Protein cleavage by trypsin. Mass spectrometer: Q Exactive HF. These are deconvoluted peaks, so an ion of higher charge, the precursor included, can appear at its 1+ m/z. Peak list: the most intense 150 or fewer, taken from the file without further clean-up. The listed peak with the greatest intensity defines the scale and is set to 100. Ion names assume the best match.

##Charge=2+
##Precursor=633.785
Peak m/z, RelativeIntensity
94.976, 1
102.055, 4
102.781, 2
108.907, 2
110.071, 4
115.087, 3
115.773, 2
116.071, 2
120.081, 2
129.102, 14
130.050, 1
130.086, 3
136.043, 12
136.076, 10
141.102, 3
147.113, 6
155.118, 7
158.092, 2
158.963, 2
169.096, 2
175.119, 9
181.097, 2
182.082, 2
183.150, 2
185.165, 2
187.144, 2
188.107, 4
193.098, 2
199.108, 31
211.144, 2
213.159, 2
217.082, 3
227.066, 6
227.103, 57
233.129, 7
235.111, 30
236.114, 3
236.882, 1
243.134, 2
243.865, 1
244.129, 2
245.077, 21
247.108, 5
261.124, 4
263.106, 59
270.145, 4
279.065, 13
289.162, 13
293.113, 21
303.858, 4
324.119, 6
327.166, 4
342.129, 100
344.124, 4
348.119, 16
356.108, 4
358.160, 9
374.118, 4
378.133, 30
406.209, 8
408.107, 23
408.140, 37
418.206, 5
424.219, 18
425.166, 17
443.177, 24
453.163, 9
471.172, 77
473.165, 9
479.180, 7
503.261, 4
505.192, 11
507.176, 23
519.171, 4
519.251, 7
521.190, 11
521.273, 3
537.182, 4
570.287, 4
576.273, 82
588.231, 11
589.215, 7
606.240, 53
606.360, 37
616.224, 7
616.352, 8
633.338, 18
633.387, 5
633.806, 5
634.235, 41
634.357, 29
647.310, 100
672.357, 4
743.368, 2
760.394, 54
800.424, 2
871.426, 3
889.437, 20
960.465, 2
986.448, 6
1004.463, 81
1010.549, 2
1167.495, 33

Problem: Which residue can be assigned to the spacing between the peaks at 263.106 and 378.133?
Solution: The match is aspartate (D): gap 115.027, residue mass 115.027.

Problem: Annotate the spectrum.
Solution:
y1 +R 175.119
y2 +N 289.162
y3 +E 418.206
y4 +T 519.251
y5 +G 576.273
y6 +A 647.310
y7 +L 760.394
y8 +E 889.437
y9 +D 1004.463
y10 +M[Dioxidation] 1167.495
b2 +VM[Dioxidation] 263.106
b3 +D 378.133
b4 +E 507.176
y1-NH3 158.092
y7-NH3 743.368
y8-H2O 871.426
y9-H2O 986.448
a2 235.111
a4 479.180
internal DE-CO 217.082
internal DE-H2O 227.066
internal EL 243.134
internal DE 245.077
internal M[Dioxidation]D 279.065
internal DEL 358.160
internal M[Dioxidation]DE 408.107
internal M[Dioxidation]DEL 521.190
imm E 102.055
a2 iso1 236.114

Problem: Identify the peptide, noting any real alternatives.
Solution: VM[Dioxidation]DELAGTENR - high

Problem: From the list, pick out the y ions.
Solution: y1, y2, y3, y4, y5, y6, y7, y8, y9 and y10.

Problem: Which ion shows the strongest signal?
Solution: m/z 647.310 is labelled y6, which refers to the last 6 residues (AGTENR), charge 1+.